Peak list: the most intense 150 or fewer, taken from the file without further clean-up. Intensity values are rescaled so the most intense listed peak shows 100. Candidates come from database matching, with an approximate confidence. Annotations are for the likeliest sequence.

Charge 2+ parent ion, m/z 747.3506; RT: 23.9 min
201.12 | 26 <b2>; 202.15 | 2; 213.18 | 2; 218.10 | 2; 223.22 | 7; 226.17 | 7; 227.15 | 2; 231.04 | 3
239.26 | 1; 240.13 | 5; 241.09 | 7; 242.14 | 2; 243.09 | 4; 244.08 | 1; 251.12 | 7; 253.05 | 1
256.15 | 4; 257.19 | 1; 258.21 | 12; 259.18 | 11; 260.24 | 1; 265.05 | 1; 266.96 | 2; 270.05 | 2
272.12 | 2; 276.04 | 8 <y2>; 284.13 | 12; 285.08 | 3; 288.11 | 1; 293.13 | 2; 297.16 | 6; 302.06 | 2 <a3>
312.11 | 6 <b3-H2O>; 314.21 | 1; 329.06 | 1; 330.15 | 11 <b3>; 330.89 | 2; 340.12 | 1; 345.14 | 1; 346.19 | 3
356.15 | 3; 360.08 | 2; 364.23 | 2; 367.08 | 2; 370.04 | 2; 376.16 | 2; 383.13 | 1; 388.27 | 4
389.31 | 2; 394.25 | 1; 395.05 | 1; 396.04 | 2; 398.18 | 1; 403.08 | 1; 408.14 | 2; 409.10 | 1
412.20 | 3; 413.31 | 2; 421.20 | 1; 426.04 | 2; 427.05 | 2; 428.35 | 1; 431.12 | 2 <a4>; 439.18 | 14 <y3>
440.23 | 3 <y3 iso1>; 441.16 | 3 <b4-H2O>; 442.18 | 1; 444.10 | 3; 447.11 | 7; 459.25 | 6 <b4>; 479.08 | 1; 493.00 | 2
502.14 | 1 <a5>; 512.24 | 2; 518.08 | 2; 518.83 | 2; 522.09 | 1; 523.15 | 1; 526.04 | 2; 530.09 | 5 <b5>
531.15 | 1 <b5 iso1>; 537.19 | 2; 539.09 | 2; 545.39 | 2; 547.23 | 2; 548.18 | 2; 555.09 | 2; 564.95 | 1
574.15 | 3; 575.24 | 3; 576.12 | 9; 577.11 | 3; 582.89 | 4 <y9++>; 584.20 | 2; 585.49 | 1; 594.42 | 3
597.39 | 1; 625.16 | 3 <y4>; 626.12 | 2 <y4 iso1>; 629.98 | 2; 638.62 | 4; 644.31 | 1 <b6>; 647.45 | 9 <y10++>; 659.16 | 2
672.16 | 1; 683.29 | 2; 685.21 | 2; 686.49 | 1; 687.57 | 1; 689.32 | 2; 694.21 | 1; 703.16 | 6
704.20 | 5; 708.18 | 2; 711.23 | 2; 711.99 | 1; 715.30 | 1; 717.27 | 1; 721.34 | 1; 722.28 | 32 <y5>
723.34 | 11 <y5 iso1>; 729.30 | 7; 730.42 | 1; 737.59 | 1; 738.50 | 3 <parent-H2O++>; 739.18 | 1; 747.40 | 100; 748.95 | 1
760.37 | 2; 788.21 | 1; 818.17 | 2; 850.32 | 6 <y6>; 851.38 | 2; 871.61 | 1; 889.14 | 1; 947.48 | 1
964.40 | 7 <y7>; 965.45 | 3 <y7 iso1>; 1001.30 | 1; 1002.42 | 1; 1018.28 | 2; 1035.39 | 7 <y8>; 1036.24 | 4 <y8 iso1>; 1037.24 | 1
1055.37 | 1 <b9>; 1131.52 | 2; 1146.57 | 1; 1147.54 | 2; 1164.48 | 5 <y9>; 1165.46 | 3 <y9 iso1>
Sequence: AEEEANKPWYEK
Confidence in the match: high
Also possible: none
PTMs: none | Intensity explained: 33% | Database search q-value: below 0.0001 | From protein: Toxin YwqJ (ywqJ, P96722) | Protein positions: 245-256 | Species: Bacillus subtilis | Precursor neutral mass: 1492.687 Da | Residues whose order the peaks leave open: A1-E2, E11-K12

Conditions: Sample from Bacillus subtilis subsp. subtilis NCIB 3610 = ATCC 6051 = DSM 10. Sample conditions: strain: NCIB 3610; material: pellicle biofilm cells; time: 32 h. Proteolysis was carried out with trypsin. The technique used to fragment the peptides was HCD. Fragment tolerance: 0.5 m/z.